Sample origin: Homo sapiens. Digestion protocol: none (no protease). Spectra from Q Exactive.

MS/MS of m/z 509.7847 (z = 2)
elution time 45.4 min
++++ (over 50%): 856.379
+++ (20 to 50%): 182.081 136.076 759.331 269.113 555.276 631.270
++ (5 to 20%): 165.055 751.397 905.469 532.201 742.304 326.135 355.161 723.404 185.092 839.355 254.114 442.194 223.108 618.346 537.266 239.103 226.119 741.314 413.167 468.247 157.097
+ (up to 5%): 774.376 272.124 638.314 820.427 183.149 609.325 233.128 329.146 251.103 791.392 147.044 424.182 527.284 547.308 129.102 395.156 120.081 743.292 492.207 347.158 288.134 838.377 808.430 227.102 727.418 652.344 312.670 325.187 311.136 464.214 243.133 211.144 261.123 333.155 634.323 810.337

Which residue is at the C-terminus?
L/I = leucine or isoleucine.

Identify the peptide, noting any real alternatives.
IPGVPIM[Oxidation]YI, 0.90

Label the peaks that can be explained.
imm. Y at 136.076; a(2)+ at 183.149; b(2)+ at 211.144; y(3)-H2O+ at 424.182; y(3)+ at 442.194; y(4)-H2O+ at 537.266; y(4)+ at 555.276; y(6)+ at 751.397; y(7)+ at 808.430; y(8)+ at 905.469

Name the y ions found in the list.
y3, y4, y6, y7 and y8.

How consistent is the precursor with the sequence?
Against the calculated m/z of 509.7857, the error is -2.0 ppm.

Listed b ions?
b2.